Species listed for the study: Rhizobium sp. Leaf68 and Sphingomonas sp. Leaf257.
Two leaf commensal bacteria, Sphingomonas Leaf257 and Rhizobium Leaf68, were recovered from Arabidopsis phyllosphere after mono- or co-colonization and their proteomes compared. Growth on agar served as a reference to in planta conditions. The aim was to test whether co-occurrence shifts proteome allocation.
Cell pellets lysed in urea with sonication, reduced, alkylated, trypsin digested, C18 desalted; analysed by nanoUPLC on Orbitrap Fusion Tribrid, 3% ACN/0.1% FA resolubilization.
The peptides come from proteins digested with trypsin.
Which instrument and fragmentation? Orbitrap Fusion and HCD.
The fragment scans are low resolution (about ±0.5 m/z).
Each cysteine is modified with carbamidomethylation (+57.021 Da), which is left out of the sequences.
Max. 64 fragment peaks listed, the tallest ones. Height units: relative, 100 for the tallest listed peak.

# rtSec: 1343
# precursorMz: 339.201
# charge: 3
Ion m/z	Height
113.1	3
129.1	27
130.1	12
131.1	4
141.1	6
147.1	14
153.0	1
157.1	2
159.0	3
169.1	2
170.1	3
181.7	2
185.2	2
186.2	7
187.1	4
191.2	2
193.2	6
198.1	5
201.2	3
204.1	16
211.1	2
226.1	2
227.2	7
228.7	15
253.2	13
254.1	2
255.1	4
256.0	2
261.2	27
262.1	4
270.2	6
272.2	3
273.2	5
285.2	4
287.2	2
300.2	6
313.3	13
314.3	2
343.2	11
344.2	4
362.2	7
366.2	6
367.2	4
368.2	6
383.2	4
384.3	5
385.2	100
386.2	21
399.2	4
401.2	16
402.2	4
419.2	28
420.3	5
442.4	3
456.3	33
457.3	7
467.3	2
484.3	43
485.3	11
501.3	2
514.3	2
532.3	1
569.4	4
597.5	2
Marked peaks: {"147.1": "y_1", "204.1": "y_2", "261.2": "y_3", "362.2": "y_4", "419.2": "y_5", "532.3": "y_6", "270.2": "b_2", "385.2": "b_3", "484.3": "b_4", "129.1": "y_1-H2O", "186.2": "y_2-H2O", "401.2": "y_5-H2O", "253.2": "b_2-NH3", "368.2": "b_3-NH3", "467.3": "b_4-NH3", "456.3": "a_4", "386.2": "b_3 isotope", "420.3": "y_5 isotope", "485.3": "b_4 isotope"}
Candidates:
1. IRDVIGTGGK (99%)
Elemental formula: C43H78N14O14
Monoisotopic mass: 1014.5822 Da
Backbone bonds with an ion: 8 of 9
Precursor neutral mass: 1014.581 Da